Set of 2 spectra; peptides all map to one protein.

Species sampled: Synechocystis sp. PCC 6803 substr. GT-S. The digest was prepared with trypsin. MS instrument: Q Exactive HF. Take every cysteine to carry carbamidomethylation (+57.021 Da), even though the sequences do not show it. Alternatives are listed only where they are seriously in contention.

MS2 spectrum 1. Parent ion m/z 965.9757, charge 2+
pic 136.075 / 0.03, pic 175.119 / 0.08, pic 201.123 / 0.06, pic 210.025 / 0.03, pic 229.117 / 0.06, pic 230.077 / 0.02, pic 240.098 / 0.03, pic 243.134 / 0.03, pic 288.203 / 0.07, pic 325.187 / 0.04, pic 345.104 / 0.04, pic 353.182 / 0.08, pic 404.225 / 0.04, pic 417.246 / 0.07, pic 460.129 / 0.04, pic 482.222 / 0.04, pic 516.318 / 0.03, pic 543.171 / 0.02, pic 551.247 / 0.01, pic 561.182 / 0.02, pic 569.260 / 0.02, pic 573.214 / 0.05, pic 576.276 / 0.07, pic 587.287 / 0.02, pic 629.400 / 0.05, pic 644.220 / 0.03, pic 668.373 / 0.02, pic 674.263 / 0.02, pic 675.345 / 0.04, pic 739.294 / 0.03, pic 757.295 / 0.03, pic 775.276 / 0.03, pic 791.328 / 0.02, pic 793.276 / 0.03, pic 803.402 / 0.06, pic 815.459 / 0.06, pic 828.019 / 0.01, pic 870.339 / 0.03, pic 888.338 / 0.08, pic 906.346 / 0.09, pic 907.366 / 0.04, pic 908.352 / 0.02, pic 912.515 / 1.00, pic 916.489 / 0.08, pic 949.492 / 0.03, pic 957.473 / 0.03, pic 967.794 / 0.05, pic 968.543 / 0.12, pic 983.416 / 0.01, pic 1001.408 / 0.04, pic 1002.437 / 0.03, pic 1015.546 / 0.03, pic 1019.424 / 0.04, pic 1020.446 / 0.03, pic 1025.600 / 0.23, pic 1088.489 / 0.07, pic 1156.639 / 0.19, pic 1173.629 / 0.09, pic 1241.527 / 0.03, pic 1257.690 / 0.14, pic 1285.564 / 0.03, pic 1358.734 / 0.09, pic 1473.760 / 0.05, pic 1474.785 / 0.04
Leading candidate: IDDGGDTTMLPGELVELR
Match probability: 0.99
Other candidates: none close
Fragment annotation: 175.119 [y1]; 201.123 [a2]; 229.117 [b2]; 230.077 [DGG internal]; 243.134 [EL internal]; 288.203 [y2]; 345.104 [DDGG internal]; 417.246 [y3]; 516.318 [y4]; 573.214 [b6]; 629.400 [y5]; 674.263 [b7]; 757.295 [b8-H2O]; 815.459 [y7]; 888.338 [b9-H2O]; 906.346 [b9]; 912.515 [y8]; 1025.600 [y9]; 1156.639 [y10]; 1257.690 [y11]; 1358.734 [y12]; 1473.760 [y13]

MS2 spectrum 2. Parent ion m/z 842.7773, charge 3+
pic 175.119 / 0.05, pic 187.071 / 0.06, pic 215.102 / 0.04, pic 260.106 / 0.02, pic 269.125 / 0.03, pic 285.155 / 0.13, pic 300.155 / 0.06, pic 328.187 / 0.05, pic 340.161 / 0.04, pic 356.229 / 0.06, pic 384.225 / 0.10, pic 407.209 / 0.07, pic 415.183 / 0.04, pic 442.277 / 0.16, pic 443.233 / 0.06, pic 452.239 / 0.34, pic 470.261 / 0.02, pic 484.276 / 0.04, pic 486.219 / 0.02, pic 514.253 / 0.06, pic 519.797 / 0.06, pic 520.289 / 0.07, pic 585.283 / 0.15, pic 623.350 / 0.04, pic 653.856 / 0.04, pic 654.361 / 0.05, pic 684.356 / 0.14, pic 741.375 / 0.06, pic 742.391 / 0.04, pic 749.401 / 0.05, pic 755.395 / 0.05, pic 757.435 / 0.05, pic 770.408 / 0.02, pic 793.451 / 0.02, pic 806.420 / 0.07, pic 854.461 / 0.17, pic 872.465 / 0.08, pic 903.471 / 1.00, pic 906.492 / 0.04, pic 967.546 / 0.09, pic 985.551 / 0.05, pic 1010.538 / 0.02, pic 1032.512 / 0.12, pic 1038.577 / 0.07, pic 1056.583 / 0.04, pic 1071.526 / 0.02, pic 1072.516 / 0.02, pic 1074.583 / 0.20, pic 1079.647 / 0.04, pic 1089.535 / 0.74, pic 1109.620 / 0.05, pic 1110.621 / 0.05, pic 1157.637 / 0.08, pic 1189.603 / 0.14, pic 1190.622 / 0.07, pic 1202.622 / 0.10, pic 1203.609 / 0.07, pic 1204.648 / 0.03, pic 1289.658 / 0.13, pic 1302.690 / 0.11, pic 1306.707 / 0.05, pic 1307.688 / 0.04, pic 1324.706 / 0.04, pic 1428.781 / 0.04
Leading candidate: VDLGEAVGIIAAQSIGEPGTQLTMR
Match probability: 0.99
Other candidates: none close
Fragment annotation: 175.119 [y1]; 187.071 [GE internal]; 215.102 [b2]; 300.155 [LGE internal]; 328.187 [b3]; 384.225 [IAAQ internal]; 407.209 [y3]; 415.183 [DLGE internal]; 443.233 [y8-H2O^2]; 452.239 [y8^2]; 514.253 [b5]; 520.289 [y4]; 585.283 [b6]; 684.356 [b7]; 741.375 [b8]; 749.401 [y6]; 806.420 [y7]; 854.461 [b9]; 903.471 [y8]; 967.546 [b10]; 1032.512 [y9]; 1038.577 [b11]; 1071.526 [y10-H2O]; 1072.516 [y10-NH3]; 1089.535 [y10]; 1109.620 [b12]; 1110.621 [b12 13C]; 1202.622 [y11]; 1289.658 [y12]; 1306.707 [b14-H2O]; 1307.688 [b14-NH3]; 1324.706 [b14]

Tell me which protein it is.
DNA-directed RNA polymerase subunit beta' (rpoC2, P73334).

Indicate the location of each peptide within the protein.
VDLGEAVGIIAAQSIGEPGTQLTMR (307-331), IDDGGDTTMLPGELVELR (1126-1143).

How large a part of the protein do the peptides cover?
The peptides cover 43 of the 1317 residues, i.e. 3%.